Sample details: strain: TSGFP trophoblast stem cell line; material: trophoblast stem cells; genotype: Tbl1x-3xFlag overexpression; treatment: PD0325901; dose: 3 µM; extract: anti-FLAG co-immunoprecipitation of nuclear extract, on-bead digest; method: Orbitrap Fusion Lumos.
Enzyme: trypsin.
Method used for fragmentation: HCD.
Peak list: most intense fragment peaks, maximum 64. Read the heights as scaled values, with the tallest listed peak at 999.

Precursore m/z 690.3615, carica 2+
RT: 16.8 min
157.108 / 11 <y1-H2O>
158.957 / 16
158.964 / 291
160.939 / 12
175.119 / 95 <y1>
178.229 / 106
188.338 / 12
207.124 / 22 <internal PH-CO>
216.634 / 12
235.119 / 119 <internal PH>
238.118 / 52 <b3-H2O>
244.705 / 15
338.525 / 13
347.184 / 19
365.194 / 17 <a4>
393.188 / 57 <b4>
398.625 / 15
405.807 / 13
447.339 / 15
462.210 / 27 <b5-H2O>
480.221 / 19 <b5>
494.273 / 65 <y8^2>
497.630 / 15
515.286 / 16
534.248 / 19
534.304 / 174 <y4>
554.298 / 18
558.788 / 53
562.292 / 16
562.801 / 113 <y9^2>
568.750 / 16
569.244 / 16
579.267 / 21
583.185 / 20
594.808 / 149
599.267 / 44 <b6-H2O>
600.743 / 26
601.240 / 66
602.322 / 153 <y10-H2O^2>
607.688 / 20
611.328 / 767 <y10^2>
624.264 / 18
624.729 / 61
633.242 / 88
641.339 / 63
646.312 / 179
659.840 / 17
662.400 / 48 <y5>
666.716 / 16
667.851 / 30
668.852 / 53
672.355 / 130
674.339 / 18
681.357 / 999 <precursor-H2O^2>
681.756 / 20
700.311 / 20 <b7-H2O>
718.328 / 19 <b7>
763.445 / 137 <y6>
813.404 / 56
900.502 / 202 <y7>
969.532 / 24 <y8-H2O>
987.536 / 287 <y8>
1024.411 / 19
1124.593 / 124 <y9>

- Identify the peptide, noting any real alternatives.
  {"GTPHSHTKPYVR": 0.99}

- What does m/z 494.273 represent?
  m/z 494.273 is y8^2: the last 8 residues (SHTKPYVR), charge 2+.

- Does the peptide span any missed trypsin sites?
  No missed cleavages.